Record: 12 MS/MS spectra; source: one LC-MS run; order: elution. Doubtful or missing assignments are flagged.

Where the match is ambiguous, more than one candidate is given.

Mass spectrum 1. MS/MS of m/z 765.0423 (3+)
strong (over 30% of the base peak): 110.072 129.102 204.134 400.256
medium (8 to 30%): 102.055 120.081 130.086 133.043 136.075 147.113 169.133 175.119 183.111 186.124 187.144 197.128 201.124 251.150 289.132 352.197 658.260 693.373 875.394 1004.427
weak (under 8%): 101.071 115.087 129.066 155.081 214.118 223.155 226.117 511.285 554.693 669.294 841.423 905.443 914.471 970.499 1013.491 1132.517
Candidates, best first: {"EVC(+57.02)KSTITEIKEC(+57.02)ADEPVGK": 0.90}
Source protein: Golgi apparatus protein 1 (GLG1, Q92896)
Peaks accounted for:
mz,ion
147.113,y_1
204.134,y_2
400.256,y_4
875.394,y_8
1004.427,y_9
129.102,y_1-H2O
130.086,y_1-NH3
186.124,y_2-H2O
511.285,y_5-H2O
102.055,a_1
201.124,a_2
133.043,immonium C(cam)

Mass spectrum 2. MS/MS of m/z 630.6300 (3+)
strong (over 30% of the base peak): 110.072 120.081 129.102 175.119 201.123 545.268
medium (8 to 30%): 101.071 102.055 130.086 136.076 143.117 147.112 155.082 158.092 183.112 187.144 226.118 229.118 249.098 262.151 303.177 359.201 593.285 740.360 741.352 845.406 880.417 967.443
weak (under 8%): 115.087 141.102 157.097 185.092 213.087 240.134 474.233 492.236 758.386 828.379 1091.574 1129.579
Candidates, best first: {"GTENGVN(+0.98)GTLTSNVADSPR": 0.45, "GTEN(+0.98)GVNGTLTSNVADSPR": 0.45}
Source protein: Translocating chain-associated membrane protein 1 (TRAM1, Q15629)
Peaks accounted for, assuming the first:
mz,ion
175.119,y_1
359.201,y_3
474.233,y_4
545.268,y_5
758.386,y_7
845.406,y_8
158.092,y_1-NH3
740.360,y_7-H2O
741.352,y_7-NH3
828.379,y_8-NH3
102.055,immonium E

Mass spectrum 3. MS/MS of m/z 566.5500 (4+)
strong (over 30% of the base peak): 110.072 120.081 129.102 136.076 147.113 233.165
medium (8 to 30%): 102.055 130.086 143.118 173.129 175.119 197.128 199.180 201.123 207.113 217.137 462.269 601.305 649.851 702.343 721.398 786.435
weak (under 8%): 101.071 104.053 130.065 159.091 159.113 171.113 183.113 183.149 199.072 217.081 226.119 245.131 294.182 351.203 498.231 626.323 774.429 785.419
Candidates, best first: {"KAYVPPKDLSFSEVTSYGFK": 0.90}
Source protein: Collagen alpha-1(XII) chain (COL12A1, Q99715)
Peaks accounted for:
mz,ion
147.113,y_1
294.182,y_2
351.203,y_3
601.305,y_5
702.343,y_6
462.269,b_4
129.102,y_1-H2O
130.086,y_1-NH3
183.113,b_2-NH3
102.055,immonium E
120.081,immonium F
136.076,immonium Y

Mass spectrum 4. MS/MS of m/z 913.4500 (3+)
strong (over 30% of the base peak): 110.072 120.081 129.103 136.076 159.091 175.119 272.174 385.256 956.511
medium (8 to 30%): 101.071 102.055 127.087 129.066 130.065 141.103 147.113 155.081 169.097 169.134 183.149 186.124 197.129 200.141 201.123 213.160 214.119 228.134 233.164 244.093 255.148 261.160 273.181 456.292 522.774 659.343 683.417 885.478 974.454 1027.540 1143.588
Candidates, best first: {"QALVQYM(+15.99)EGLNVADYAASDQVALPR": 0.90}
Source protein: Zinc finger CCCH domain-containing protein 7B (ZC3H7B, Q9UGR2)
Peaks accounted for:
mz,ion
175.119,y_1
272.174,y_2
385.256,y_3
456.292,y_4
683.417,y_6
885.478,y_8
956.511,y_9
1027.540,y_10
255.148,y_2-NH3
101.071,a_1
102.055,immonium E
136.076,immonium Y

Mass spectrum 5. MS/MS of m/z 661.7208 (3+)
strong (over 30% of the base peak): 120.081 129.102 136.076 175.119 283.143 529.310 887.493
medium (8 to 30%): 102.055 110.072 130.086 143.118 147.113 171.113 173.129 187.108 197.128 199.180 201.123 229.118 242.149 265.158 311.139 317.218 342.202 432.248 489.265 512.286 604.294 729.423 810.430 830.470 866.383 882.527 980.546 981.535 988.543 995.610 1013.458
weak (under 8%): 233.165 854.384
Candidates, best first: {"KLLDLLEGLTGTSLPKER": 0.90}
Source protein: Utrophin (UTRN, P46939)
Peaks accounted for:
mz,ion
175.119,y_1
529.310,y_4
265.158,y_4^2
729.423,y_6
830.470,y_7
887.493,y_8
988.543,y_9
882.527,b_8
995.610,b_9
512.286,y_4-NH3
342.202,int(LLD)
102.055,immonium E

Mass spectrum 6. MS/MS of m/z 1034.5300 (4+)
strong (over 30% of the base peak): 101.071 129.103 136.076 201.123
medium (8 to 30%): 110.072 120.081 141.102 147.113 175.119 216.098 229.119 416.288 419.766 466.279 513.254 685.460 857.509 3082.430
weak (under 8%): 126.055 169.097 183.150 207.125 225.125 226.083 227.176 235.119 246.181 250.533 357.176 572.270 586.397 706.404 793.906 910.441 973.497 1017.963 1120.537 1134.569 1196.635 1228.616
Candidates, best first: {"DIQNTQC(+57.02)LLNVEHLSAGC(+57.02)PHVTLQFADSKGDVGLGLVK at M+1": 0.85}
Source protein: Staphylococcal nuclease domain-containing protein 1 (SND1, Q7KZF4)
Peaks accounted for:
mz,ion
147.113,y_1
246.181,y_2
416.288,y_4
586.397,y_6
685.460,y_7
857.509,y_9
229.119,b_2
357.176,b_3
572.270,b_5
910.441,b_24^3
129.103,y_1-H2O
201.123,a_2
207.125,int(PH-CO)
216.098,int(NT)
227.176,int(LL)
235.119,int(PH)
101.071,immonium Q
110.072,immonium H
120.081,immonium F

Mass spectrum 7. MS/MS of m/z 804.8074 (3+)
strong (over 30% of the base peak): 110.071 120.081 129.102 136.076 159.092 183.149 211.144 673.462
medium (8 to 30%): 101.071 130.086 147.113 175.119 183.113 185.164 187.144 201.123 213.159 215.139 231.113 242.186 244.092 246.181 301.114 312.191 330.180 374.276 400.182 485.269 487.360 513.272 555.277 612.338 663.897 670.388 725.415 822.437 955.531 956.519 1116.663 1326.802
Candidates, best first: {"LN(+0.98)GQVLVFTLPLTDQVSVIKVK": 0.85}
Source protein: Splicing factor 3A subunit 1 (SF3A1, Q15459)
Peaks accounted for:
mz,ion
147.113,y_1
246.181,y_2
374.276,y_3
487.360,y_4
673.462,y_6
1116.663,y_10
1326.802,y_12
663.897,y_12^2
513.272,b_5
725.415,b_7
129.102,y_1-H2O
130.086,y_1-NH3
955.531,b_9-H2O
956.519,b_9-NH3
201.123,a_2
485.269,a_5
301.114,int(N(+0.98)GQ)
312.191,int(TLP)
400.182,int(N(+0.98)GQV)
555.277,int(PLTDQ)
101.071,immonium Q
120.081,immonium F

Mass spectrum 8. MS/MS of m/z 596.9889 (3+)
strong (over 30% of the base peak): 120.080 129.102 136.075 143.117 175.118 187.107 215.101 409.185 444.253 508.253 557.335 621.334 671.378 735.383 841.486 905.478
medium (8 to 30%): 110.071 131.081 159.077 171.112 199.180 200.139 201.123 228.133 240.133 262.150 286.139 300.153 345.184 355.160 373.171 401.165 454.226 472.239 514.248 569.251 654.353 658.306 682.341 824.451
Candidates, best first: {"ASVDVADLIGLNLVM(+15.99)SR": 0.99}
Source protein: BOS complex subunit TMEM147 (TMEM147, Q9BVK8)
Peaks accounted for:
mz,ion
175.118,y_1
262.150,y_2
409.185,y_3
508.253,y_4
621.334,y_5
735.383,y_6
905.478,y_8
159.077,b_2
373.171,b_4
472.239,b_5
658.306,b_7
345.184,y_3-CH4SO
444.253,y_4-CH4SO
671.378,y_6-CH4SO
841.486,y_8-CH4SO
557.335,y_10-H2O^2
240.133,b_3-H2O
355.160,b_4-H2O
454.226,b_5-H2O
131.081,a_2
286.139,int(DVA)
300.153,int(ADL)
401.165,int(DVAD)

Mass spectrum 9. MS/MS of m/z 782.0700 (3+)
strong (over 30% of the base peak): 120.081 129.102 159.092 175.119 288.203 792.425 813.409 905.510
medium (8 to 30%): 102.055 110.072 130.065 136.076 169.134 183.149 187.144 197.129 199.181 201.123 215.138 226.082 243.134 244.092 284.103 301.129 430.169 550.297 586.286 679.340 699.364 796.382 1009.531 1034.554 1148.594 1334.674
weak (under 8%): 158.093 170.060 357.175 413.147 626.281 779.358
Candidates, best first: {"KVDNELNPVWNEILEFDLR at M+1": 0.90}
Source protein: Myoferlin (MYOF, Q9NZM1)
Peaks accounted for:
mz,ion
175.119,y_1
288.203,y_2
550.297,y_4
679.340,y_5
792.425,y_6
905.510,y_7
1034.554,y_8
1148.594,y_9
1334.674,y_10
586.286,b_5
699.364,b_6
813.409,b_7
1009.531,b_9
158.093,y_1-NH3
796.382,b_7-NH3
169.134,int(PV-CO)
197.129,int(PV)
215.138,int(EL-CO)
226.082,int(NE-H2O)
243.134,int(EL)
244.092,int(NE)
301.129,int(WN)
357.175,int(NEL)
430.169,int(WNE)
102.055,immonium E
120.081,immonium F
159.092,immonium W

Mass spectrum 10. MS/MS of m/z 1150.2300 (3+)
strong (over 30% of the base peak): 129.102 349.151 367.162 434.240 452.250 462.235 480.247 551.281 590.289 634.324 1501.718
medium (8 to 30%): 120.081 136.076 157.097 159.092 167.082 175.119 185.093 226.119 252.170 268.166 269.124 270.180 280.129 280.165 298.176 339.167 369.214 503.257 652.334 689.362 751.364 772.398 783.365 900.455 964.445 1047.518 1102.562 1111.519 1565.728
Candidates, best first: {"QAPSIATIGSTC(+57.02)DLNLKIPGNWFQM(+15.99)VSAQER": 0.60}
Peaks accounted for:
mz,ion
175.119,y_1
503.257,y_4
590.289,y_5
689.362,y_6
964.445,y_8
1111.519,y_9
1565.728,y_13
783.365,y_13^2
772.398,y_7-CH4SO
900.455,y_8-CH4SO
1047.518,y_9-CH4SO
1501.718,y_13-CH4SO
751.364,y_13-CH4SO^2
280.129,b_3-NH3
367.162,b_4-NH3
480.247,b_5-NH3
551.281,b_6-NH3
652.334,b_7-NH3
268.166,int(IPG)
269.124,int(PGN)
280.165,int(PSI-H2O)
298.176,int(PSI)
369.214,int(APSI)
120.081,immonium F
159.092,immonium W

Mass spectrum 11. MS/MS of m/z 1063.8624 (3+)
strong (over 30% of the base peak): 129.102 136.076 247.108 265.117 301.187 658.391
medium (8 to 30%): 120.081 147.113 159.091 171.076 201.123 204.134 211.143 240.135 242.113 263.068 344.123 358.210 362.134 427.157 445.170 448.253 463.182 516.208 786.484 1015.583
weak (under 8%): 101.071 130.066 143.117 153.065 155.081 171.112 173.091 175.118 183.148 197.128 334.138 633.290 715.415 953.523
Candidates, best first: {"EYSTAVDM(+15.99)WSVGC(+57.02)IFGELLTQKPLFPGK": 0.90}
Source protein: Cyclin-dependent kinase 11B (CDK11B, P21127)
Peaks accounted for:
mz,ion
147.113,y_1
204.134,y_2
301.187,y_3
448.253,y_4
658.391,y_6
786.484,y_7
1015.583,y_9
129.102,y_1-H2O
362.134,b_3-H2O
463.182,b_4-H2O
633.290,b_6-H2O
265.117,a_2
143.117,int(AV-CO)
155.081,int(PG)
171.112,int(AV)
173.091,int(TA)
183.148,int(PL-CO)
211.143,int(PL)
263.068,int(DM(+15.99))
334.138,int(FGE)
358.210,int(TQK)
101.071,immonium Q
120.081,immonium F
136.076,immonium Y
159.091,immonium W

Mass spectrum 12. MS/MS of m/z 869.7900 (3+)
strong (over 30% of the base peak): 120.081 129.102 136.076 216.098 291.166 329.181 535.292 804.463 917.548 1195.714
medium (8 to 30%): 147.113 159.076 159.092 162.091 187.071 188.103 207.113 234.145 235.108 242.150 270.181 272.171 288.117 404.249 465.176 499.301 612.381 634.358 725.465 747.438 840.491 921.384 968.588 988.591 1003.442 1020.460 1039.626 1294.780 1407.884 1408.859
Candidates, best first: {"FSN(+0.98)TGEDWYVLVGVAKDLILNPR": 0.50, "FSNTGEDWYVLVGVAKDLILNPR at M+1": 0.50}
Source protein: Splicing factor 3B subunit 3 (SF3B3, Q15393)
Peaks accounted for, assuming the first:
mz,ion
272.171,y_2
499.301,y_4
612.381,y_5
725.465,y_6
840.491,y_7
968.588,y_8
1039.626,y_9
1195.714,y_11
1294.780,y_12
235.108,b_2
207.113,a_2
159.076,int(TG)
187.071,int(GE)
270.181,int(LVG)
288.117,int(TGE)
465.176,int(DWY)
120.081,immonium F
136.076,immonium Y
159.092,immonium W
Another precursor seems to contribute: TNLYQDDAVTGEAAGLALGLVMLGSK/3 at m/z 869.78, with y_1 147.113, b_2 216.098, y_2 234.145, y_3 291.166, b_3 329.181, y_4 404.249, y_5 535.292, y_6 634.358, y_7 747.438, y_8 804.463, y_9 917.548, y_10 988.591, b_9 1020.460

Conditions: In terms of species, the sample is from Homo sapiens. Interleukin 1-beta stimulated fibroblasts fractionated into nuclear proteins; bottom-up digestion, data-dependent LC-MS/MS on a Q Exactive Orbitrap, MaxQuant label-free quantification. Experimental condition: material: fibroblast cells; treatment: interleukin 1-beta; extract: nuclear protein fraction; method: data-dependent LC-MS/MS, Q Exactive, label-free. The proteins underwent trypsin digestion. Dissociation method: HCD.